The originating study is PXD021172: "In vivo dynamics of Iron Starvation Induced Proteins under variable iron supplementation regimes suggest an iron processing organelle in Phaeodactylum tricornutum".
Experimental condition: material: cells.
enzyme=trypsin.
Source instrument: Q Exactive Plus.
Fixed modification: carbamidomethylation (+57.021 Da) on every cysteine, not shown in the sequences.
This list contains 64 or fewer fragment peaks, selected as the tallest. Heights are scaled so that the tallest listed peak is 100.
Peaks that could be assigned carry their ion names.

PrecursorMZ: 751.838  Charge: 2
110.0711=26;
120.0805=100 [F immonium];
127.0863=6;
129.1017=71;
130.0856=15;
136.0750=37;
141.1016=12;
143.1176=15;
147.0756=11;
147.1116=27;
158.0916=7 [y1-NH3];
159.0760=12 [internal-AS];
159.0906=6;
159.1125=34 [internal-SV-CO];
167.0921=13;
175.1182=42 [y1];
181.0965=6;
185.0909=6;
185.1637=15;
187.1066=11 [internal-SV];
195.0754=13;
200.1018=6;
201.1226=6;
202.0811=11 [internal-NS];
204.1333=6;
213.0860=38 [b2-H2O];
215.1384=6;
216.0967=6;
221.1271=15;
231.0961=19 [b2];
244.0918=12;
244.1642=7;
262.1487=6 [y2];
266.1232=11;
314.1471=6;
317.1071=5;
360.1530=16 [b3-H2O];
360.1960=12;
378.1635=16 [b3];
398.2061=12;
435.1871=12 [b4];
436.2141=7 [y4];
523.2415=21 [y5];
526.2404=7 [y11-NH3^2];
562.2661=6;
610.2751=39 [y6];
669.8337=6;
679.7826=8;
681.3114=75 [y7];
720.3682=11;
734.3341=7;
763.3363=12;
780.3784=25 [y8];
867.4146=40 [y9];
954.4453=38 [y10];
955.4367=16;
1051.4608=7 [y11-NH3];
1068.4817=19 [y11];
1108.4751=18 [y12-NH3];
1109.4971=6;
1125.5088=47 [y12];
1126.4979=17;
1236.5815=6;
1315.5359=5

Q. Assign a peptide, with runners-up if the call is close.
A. [Acetyl]-STFGNSSVASSSSSR (very high, 99%)

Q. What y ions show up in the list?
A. y1, y2, y4, y5, y6, y7, y8, y9, y10, y11 and y12.

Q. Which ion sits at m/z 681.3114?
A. Ion: y7. m/z: 681.3114. Corresponds to the last 7 residues (ASSSSSR), charge 1+.

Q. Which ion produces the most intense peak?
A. Assignment for m/z 120.0805: F immonium, i.e. the immonium ion of phenylalanine.

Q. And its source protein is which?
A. Uncharacterized protein (PTTT1_LOCUS1198, A0A8J9RXQ5), residues 2 to 16.